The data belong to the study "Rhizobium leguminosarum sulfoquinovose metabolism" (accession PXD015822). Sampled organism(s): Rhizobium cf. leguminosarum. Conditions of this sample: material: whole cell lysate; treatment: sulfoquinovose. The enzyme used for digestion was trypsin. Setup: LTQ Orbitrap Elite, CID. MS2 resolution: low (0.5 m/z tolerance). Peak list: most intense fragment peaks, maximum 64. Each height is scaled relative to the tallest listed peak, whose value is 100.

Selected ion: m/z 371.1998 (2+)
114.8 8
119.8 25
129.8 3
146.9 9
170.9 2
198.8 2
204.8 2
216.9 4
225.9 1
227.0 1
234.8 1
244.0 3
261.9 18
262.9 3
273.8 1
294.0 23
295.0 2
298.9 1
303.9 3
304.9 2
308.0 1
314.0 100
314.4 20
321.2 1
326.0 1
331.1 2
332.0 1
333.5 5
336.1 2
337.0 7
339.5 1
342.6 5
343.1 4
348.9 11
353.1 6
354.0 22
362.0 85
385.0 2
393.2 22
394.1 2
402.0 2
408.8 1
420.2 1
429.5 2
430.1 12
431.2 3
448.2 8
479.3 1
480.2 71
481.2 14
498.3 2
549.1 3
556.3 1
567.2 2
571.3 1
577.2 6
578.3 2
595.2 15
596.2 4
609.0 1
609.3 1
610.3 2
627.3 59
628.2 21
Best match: GGFSVFK
Posterior probability: 0.99
Backbone bonds with an ion: 6 of 6; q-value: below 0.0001; Order taken from the database: none
Peaks accounted for: {"y5^2+": 314.0, "precursor-18^2+": 362.0, "y4": 480.2, "y5": 627.3, "imm F": 119.8, "y2": 294.0, "y3": 393.2, "y5 isotope": 628.2, "b3": 261.9, "b6": 595.2, "y4 isotope": 481.2, "b5-18": 430.1, "b4": 348.9, "y1": 146.9, "b5": 448.2, "b2": 114.8, "b6-18": 577.2, "y6^2+": 342.6, "b6 isotope": 596.2, "b5-18 isotope": 431.2, "b3-18": 244.0, "y3 isotope": 394.1, "b6-18 isotope": 578.3}